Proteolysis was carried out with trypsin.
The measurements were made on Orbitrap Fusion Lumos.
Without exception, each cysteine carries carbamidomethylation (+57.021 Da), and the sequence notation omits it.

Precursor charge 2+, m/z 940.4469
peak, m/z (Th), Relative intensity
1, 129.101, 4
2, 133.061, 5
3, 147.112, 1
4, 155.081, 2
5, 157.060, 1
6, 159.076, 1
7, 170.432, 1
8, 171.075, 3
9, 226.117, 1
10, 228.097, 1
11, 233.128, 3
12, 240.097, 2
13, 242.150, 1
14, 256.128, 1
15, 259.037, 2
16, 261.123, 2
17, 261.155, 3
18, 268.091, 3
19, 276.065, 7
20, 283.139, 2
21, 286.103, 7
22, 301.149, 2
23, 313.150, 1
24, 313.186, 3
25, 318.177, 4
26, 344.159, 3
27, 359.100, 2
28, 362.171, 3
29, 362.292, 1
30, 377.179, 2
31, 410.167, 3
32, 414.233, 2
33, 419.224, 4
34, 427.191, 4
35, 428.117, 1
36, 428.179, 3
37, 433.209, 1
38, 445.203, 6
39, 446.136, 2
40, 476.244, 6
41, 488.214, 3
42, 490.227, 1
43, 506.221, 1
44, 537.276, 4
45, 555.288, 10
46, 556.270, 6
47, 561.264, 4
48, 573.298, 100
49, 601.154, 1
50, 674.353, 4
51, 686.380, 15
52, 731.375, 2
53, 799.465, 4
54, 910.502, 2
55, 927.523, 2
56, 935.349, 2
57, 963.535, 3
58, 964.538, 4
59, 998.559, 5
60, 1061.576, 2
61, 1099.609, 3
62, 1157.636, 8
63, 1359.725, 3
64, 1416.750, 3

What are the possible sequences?
DCTSGPYTAQIIPGTGNK (99%)

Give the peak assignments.
ion	m/z
y1	147.11
y2	261.16
y3	318.18
y4	419.22
y5	476.24
y6	573.30
y7	686.38
y8	799.47
y9	927.52
y10	998.56
y11	1099.61
y13	1359.73
y14	1416.75
b2	276.07
y1-H2O	129.10
y3-NH3	301.15
y6-H2O	555.29
y6-NH3	556.27
y9-NH3	910.50
b3-H2O	359.10
b4-H2O	446.14
b9-H2O	935.35
internal GP	155.08
internal GT	159.08
internal PY-CO	233.13
internal QI	242.15
internal PGT	256.13
internal PY	261.12
internal PGTG	313.15
internal AQI	313.19
internal PYT-H2O	344.16
internal PYT	362.17
internal TAQI	414.23
internal PGTGN	427.19
internal PYTA	433.21
internal PYTAQ	561.26
internal PYTAQI	674.35

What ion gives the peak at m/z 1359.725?
At m/z 1359.725: y13, corresponding to the last 13 residues (PYTAQIIPGTGNK), charge 1+.

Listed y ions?
y1, y2, y3, y4, y5, y6, y7, y8, y9, y10, y11, y13 and y14.